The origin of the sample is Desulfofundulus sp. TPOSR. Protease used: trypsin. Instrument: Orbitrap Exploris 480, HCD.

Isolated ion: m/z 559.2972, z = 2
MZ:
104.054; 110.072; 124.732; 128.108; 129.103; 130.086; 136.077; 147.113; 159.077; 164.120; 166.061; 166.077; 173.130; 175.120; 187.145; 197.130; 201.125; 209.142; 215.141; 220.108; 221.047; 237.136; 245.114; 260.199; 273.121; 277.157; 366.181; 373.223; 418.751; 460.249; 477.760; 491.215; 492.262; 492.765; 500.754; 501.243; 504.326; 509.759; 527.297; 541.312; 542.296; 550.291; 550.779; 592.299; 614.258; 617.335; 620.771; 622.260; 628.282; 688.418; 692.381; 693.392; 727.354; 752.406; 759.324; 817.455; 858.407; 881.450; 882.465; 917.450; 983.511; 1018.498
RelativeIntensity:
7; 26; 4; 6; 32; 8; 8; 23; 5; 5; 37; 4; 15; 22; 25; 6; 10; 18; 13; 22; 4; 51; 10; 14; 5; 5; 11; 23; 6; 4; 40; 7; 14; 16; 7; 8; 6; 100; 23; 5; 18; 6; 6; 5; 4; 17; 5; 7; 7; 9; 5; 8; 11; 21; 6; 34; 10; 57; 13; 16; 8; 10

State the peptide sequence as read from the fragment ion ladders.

Precursor m/z = 559.2972, charge = 2+, neutral mass = 1116.580 Da.

y series, C-terminal end first, starting from the mass of water plus a proton (19.018):
y1 147.113: +128.095 = K
y2 260.199: +113.086 = L/I
y4 504.326: +244.127 = a mass that would fit F + P, or L/I + M
y6 752.406: +248.080 = a mass that would fit M(+15.99) + T
y7 881.450: +129.044 = E
y8 1018.498: +137.048 = H
Last y ion to whole peptide (MH+): 99.09 = V

Stepping through the b ions from the N-terminus, beginning from a proton (1.007):
b2 237.136: +236.129 = a mass that would fit H + V
b3 366.181: +129.045 = E
b5 614.258: +248.077 = a mass that would fit M(+15.99) + T
b6 727.354: +113.096 = L/I
Subtract the last b ion from the whole peptide (MH+, less water): 372.22 = a stretch that the mass alone does not identify

Given the precursor mass, the b ion at 727.354 and the y ion at 260.199 break bonds that are 131.04 apart: M

Combined: VHE[248.077 Da]LMLK. These steps give only the mass of each gap. Any L could be I.

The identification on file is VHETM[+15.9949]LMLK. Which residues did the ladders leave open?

TM[+15.9949] weighs 248.083, for the gap of 248.077.
The peptide's calculated mass is 1116.567 Da.

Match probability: 0.90
Assignments: 147.113 -> y1; 260.199 -> y2; 504.326 -> y4; 752.406 -> y6; 881.450 -> y7; 1018.498 -> y8; 509.759 -> y8^2; 237.136 -> b2; 366.181 -> b3; 614.258 -> b5; 727.354 -> b6; 129.103 -> y1-18; 130.086 -> y1-17; 817.455 -> y7-64; 477.760 -> y8-64^2; 500.754 -> y8-18^2; 501.243 -> y8-17^2; 209.142 -> a2; 527.297 -> precursor-64^2; 550.291 -> precursor-18^2; 550.779 -> precursor-17^2; 104.054 -> imm. M; 110.072 -> imm. H